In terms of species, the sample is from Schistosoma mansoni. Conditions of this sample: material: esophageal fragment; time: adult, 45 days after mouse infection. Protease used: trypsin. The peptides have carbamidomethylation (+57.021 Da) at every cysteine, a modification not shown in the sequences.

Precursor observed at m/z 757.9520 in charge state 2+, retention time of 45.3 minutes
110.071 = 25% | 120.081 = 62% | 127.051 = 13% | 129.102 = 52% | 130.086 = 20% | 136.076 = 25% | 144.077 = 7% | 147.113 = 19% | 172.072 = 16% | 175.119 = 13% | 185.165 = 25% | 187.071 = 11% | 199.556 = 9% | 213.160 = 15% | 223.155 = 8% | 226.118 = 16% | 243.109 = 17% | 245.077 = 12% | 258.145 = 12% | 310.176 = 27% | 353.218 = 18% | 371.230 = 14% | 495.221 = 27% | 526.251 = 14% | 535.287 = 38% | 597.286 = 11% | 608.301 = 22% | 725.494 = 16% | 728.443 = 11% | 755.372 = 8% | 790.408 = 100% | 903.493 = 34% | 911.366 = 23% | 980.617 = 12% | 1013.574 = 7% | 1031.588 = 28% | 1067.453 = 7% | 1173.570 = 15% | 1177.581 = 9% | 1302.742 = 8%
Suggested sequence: LVGTIKLPSAPQYK
Conf.: very high, 99%
Modifications: none
Formula: C71H119N17O19
Calculated monoisotopic mass: 1513.8868 Da
Labelled peaks:
110.071 = 25% (?) | 120.081 = 62% (?) | 127.051 = 13% (?) | 129.102 = 52% (y1-H2O) | 130.086 = 20% (y1-NH3) | 136.076 = 25% (imm. Y) | 144.077 = 7% (?) | 147.113 = 19% (y1) | 172.072 = 16% (?) | 175.119 = 13% (?) | 185.165 = 25% (a2) | 187.071 = 11% (?) | 199.556 = 9% (?) | 213.160 = 15% (b2) | 223.155 = 8% (?) | 226.118 = 16% (int. PQ) | 243.109 = 17% (?) | 245.077 = 12% (?) | 258.145 = 12% (int. VGT) | 310.176 = 27% (y2) | 353.218 = 18% (b4-H2O) | 371.230 = 14% (b4) | 495.221 = 27% (?) | 526.251 = 14% (?) | 535.287 = 38% (y4) | 597.286 = 11% (?) | 608.301 = 22% (?) | 725.494 = 16% (b7) | 728.443 = 11% (?) | 755.372 = 8% (?) | 790.408 = 100% (y7) | 903.493 = 34% (y8) | 911.366 = 23% (?) | 980.617 = 12% (b10) | 1013.574 = 7% (y9-H2O) | 1031.588 = 28% (y9) | 1067.453 = 7% (?) | 1173.570 = 15% (?) | 1177.581 = 9% (?) | 1302.742 = 8% (y12)